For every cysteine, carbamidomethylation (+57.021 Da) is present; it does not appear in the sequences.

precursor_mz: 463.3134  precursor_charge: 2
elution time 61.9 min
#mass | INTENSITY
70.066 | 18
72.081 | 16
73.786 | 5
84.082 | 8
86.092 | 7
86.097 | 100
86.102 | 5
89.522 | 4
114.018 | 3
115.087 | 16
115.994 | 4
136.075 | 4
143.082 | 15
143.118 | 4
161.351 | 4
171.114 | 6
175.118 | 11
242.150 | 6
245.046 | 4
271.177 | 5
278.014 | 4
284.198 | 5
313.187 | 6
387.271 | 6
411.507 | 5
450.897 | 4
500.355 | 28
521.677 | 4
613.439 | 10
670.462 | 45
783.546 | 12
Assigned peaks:
- 175.118: y1 +R
- 387.271: y3 +VL
- 500.355: y4 +I
- 613.439: y5 +I
- 670.462: y6 +G
- 783.546: y7 +L
- 143.082: b2 +AA
- 313.187: b4 +LG
- 271.177: y2-NH3
- 115.087: a2
- 143.118: int(LG-CO)
- 171.114: int(LG)
- 242.150: int(ALG)
- 284.198: int(LGI)
- 72.081: immonium V
- 86.097: immonium L/I
Sequences that fit:
* AALGIIVLR	99%
PTMs: none
Chemical formula: C43H80N12O10
Theoretical neutral mass: 924.6120 Da
Error: +0.2 ppm
Stretches of unproven order: V7-L8

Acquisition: The proteins had been digested by trypsin. Instrument: Q Exactive, HCD.